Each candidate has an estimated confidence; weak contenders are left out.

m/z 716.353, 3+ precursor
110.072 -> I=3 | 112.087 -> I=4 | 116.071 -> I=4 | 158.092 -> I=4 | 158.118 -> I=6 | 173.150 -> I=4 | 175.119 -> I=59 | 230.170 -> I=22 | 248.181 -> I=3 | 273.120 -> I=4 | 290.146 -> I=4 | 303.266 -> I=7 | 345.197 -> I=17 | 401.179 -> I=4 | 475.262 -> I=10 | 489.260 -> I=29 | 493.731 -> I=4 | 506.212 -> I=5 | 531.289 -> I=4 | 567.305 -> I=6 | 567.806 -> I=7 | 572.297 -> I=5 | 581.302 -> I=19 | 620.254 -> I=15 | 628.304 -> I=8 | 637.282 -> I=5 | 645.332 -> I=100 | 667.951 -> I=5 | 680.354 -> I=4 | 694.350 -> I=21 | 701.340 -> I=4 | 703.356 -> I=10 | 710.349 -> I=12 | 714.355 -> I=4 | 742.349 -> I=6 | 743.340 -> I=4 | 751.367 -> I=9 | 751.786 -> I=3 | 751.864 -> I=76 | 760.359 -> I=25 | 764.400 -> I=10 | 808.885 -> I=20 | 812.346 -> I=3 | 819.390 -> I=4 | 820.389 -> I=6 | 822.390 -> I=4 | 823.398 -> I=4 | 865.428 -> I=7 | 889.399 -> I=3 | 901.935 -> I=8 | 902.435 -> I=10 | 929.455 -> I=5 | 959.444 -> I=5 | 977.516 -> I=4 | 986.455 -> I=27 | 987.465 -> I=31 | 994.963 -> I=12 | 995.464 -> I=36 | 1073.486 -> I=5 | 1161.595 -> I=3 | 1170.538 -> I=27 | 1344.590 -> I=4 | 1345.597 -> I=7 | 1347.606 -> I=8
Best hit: (tmt)-DC(cam)N(deam)K(tmt)PSPEDNIQDR, probability 99%
Chemical formula: C82[13C]8H145N23[15N]2O33S | Calculated monoisotopic mass: 2146.0366 Da | Bonds covered: 12 of 13 | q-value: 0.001 | Protein: Ceruloplasmin (Cp, Q61147) | Protein positions: 355-368 | Observed mass: 2146.037 Da
Fragment annotation: 645.332 = y5, 751.864 = b9++, 175.119 = y1, 987.465 = y8 M+1, 489.260 = b4++, 986.455 = y8, 1170.538 = y10, 760.359 = y6, 230.170 = cleaved tag, 694.350 = b8++, 808.885 = b10++, 581.302 = b6++, 345.197 = b1, 620.254 = b3, 710.349 = precursor-H2O+++, 902.435 = y13++ M+1, 764.400 = y11++, 901.935 = y13++, 628.304 = y5-NH3, 865.428 = b11++, 742.349 = y6-H2O, 1073.486 = y9, 572.297 = b6-H2O++, 929.455 = b12++, 977.516 = b4, 290.146 = y2, 493.731 = y8++, 158.092 = y1-NH3, 401.179 = y3-NH3, 273.120 = y2-NH3, 531.289 = y4, 112.087 = imm(R-NH3), 889.399 = y7, 1161.595 = b6

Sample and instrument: Sample from Mus musculus. The proteins were cleaved with trypsin. Instrument used: Q Exactive HF. Fragmentation used: HCD.